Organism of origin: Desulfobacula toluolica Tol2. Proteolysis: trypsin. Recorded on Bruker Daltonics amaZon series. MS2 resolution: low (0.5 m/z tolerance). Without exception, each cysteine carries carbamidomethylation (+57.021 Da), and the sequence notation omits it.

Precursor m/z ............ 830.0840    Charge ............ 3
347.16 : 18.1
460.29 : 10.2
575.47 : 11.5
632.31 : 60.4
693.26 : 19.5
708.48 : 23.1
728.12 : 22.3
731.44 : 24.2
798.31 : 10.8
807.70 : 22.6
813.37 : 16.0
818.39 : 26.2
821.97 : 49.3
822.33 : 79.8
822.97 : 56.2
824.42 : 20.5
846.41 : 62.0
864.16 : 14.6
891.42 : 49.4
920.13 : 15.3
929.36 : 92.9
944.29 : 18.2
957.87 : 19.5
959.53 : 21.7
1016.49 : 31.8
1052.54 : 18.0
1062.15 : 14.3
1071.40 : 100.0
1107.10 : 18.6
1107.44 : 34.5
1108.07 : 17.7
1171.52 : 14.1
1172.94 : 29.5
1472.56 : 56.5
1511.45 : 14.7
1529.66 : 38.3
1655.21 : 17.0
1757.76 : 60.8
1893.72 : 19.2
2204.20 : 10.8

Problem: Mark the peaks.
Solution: 347.16 [y3 +AEK] | 460.29 [y4 +I] | 575.47 [y5 +D] | 632.31 [y6 +G] | 731.44 [y7 +V] | 846.41 [y8 +D] | 959.53 [y9 +I] | 1016.49 [y10 +G] | 798.31 [y15^2+] | 891.42 [y16^2+ +W] | 1893.72 [y17 +I] | 1052.54 [y19^2+ +PL] | 708.48 [b6] | 693.26 [b11^2+] | 1472.56 [b12 +S] | 1529.66 [b13 +G] | 822.33 [b14^2+ +I] | 1757.76 [b15 +D] | 929.36 [b16^2+ +V] | 957.87 [b17^2+ +G] | 1071.40 [b19^2+ +DI] | 1107.44 [b20^2+ +A] | 1171.52 [b21^2+ +E] | 728.12 [b12-H2O^2+] | 920.13 [b16-H2O^2+] | 813.37 [b14-NH3^2+ or b14-H2O^2+] | 824.42 [parent-H2O^3+]

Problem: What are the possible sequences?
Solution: DRIPLIWFQDTSGIDVGDIAEK (99%)

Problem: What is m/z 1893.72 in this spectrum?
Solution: The peak at m/z 1893.72 is the ion y17, which here means the last 17 residues (IWFQDTSGIDVGDIAEK), charge 1+.

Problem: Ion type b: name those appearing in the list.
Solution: b6, b11, b12, b13, b14, b15, b16, b17, b19, b20 and b21.